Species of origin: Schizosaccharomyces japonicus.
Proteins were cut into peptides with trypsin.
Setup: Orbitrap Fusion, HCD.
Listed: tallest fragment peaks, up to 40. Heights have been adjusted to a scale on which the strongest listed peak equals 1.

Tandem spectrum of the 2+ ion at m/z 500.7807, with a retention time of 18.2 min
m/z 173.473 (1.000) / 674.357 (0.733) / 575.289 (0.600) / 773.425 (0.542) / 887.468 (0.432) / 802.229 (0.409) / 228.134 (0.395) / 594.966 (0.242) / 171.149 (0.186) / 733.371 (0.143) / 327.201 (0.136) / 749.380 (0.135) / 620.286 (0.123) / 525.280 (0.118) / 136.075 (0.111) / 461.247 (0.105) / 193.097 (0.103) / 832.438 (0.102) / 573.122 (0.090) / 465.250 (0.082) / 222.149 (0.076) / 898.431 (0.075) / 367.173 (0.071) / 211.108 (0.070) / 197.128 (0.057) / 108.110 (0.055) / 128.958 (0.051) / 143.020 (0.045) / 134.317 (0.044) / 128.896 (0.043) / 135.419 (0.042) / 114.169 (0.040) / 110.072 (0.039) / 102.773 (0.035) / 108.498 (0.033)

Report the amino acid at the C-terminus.
Arginine [R].

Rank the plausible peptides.
INVVNNTAR, probability 0.99

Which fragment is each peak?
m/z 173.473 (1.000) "unassigned" / 674.357 (0.733) "y_6" / 575.289 (0.600) "y_5" / 773.425 (0.542) "y_7" / 887.468 (0.432) "y_8" / 802.229 (0.409) "unassigned" / 228.134 (0.395) "b_2" / 594.966 (0.242) "unassigned" / 171.149 (0.186) "unassigned" / 733.371 (0.143) "unassigned" / 327.201 (0.136) "b_3" / 749.380 (0.135) "unassigned" / 620.286 (0.123) "unassigned" / 525.280 (0.118) "unassigned" / 136.075 (0.111) "unassigned" / 461.247 (0.105) "y_4" / 193.097 (0.103) "unassigned" / 832.438 (0.102) "unassigned" / 573.122 (0.090) "unassigned" / 465.250 (0.082) "unassigned" / 222.149 (0.076) "unassigned" / 898.431 (0.075) "unassigned" / 367.173 (0.071) "unassigned" / 211.108 (0.070) "b_2-NH3" / 197.128 (0.057) "unassigned" / 108.110 (0.055) "unassigned" / 128.958 (0.051) "unassigned" / 143.020 (0.045) "unassigned" / 134.317 (0.044) "unassigned" / 128.896 (0.043) "unassigned" / 135.419 (0.042) "unassigned" / 114.169 (0.040) "unassigned" / 110.072 (0.039) "unassigned" / 102.773 (0.035) "unassigned" / 108.498 (0.033) "unassigned"